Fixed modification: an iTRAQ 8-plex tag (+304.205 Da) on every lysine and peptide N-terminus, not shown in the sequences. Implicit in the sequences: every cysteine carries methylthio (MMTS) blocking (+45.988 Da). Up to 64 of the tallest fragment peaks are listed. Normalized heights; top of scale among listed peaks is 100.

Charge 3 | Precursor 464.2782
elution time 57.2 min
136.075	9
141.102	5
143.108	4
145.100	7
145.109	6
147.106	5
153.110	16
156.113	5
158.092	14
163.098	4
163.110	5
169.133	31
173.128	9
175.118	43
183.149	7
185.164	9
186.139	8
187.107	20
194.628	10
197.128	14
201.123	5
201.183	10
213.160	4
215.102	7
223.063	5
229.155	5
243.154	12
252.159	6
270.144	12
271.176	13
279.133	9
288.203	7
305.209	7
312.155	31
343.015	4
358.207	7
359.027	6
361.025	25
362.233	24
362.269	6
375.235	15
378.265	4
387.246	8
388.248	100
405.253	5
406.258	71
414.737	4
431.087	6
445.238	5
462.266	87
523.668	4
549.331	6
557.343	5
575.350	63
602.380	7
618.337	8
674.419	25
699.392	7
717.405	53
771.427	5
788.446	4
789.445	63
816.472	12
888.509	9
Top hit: TPVDVISSLR, probability 99%
Elemental formula: C54[13C]7H107N16[15N]O19
Mass error: -0.5 ppm
Matched intensity: 64%
Bonds covered: 9 of 9
Neutral mass: 1389.813 Da
Order taken from the database: none
Labelled peaks: y(1)-NH3+ = 158.092 | int PV-CO = 169.133 | int IS-CO = 173.128 | y(1)+ = 175.118 | int VI-CO = 185.164 | int VD-CO = 187.107 | int PV = 197.128 | int IS = 201.123 | int VI = 213.160 | int VD = 215.102 | y(2)-NH3+ = 271.176 | y(2)+ = 288.203 | int PVD = 312.155 | y(3)-NH3+ = 358.207 | y(3)+ = 375.235 | a(1)+ = 378.265 | b(1)+ = 406.258 | y(4)-NH3+ = 445.238 | y(4)+ = 462.266 | y(5)-H2O+ = 557.343 | y(5)+ = 575.350 | b(3)+ = 602.380 | y(6)+ = 674.419 | b(4)-H2O+ = 699.392 | b(4)+ = 717.405 | y(7)-H2O+ = 771.427 | y(7)+ = 789.445 | b(5)+ = 816.472 | y(8)+ = 888.509

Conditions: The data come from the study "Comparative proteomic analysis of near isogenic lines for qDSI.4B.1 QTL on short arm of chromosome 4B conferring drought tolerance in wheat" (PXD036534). Species: Triticum aestivum. The sample: strain: near-isogenic line pair qDSI.4B.1-8; material: flag leaf; time: 7 days after anthesis; fraction: 8. Peptides were produced with trypsin as the protease. Spectra from Q Exactive HF.